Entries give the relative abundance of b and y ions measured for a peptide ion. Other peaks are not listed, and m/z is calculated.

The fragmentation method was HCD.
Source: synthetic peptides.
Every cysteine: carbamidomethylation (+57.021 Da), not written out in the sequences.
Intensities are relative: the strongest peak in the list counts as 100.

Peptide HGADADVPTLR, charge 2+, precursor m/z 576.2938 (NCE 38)
-----
- 175.1190 (23) y1
- 195.0876 (59) b2
- 266.1248 (10) b3
- 288.2030 (3) y2
- 381.1517 (13) b4
- 389.2507 (2) y3
- 452.1888 (3) b5
- 486.3035 (25) y4
- 567.2158 (14) b6
- 585.3719 (100) y5
- 666.2842 (10) b7
- 700.3988 (8) y6
- 771.4359 (25) y7
- 864.3846 (1) b9
- 886.4629 (14) y8
- 957.5000 (18) y9
- 1014.5214 (60) y10
-----

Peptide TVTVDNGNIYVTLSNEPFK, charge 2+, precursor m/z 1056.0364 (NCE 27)
-----
- 147.1128 (12) y1
- 201.1234 (62) b2
- 302.1711 (42) b3
- 391.2340 (64) y3
- 516.2664 (14) b5
- 634.3195 (20) y5
- 721.3515 (65) y6
- 834.4356 (41) y7
- 914.4578 (29) b9
- 935.4833 (97) y8
- 1034.5516 (43) y9
- 1197.6150 (100) y10
- 1310.6991 (20) y11
- 1481.7634 (17) y13
-----

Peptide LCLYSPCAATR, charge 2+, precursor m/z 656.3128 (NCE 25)
-----
- 175.1190 (9) y1
- 274.1220 (86) b2
- 347.2037 (7) y3
- 387.2061 (40) b3
- 550.2694 (9) b4
- 599.7708 (19) y10++
- 675.3243 (86) y6
- 762.3563 (72) y7
- 925.4196 (96) y8
- 1038.5037 (100) y9
-----

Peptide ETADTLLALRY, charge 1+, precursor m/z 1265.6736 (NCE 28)
-----
- 522.3035 (4) y4
- 631.2933 (8) b6
- 635.3875 (3) y5
- 744.3774 (7) b7
- 815.4146 (8) b8
- 849.5193 (100) y7
- 964.5462 (5) y8
- 1084.5997 (20) b10
- 1136.6310 (19) y10
-----

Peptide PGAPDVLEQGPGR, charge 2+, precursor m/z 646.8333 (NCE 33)
-----
- 155.0815 (89) b2
- 175.1190 (41) y1
- 226.1186 (100) b3
- 323.1714 (9) b4
- 329.1932 (9) y3
- 386.2146 (24) y4
- 438.1983 (18) b5
- 514.2732 (31) y5
- 534.2776 (39) y10++
- 537.2667 (10) b6
- 569.7962 (9) y11++
- 643.3158 (33) y6
- 756.3999 (35) y7
- 855.4683 (23) y8
- 970.4952 (16) y9
- 1067.5480 (56) y10
- 1195.6066 (16) y12
-----

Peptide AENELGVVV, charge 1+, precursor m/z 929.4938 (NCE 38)
-----
- 201.0870 (100) b2
- 217.1547 (17) y2
- 315.1299 (100) b3
- 444.1725 (59) b4
- 614.2780 (14) b6
- 713.3464 (5) b7
-----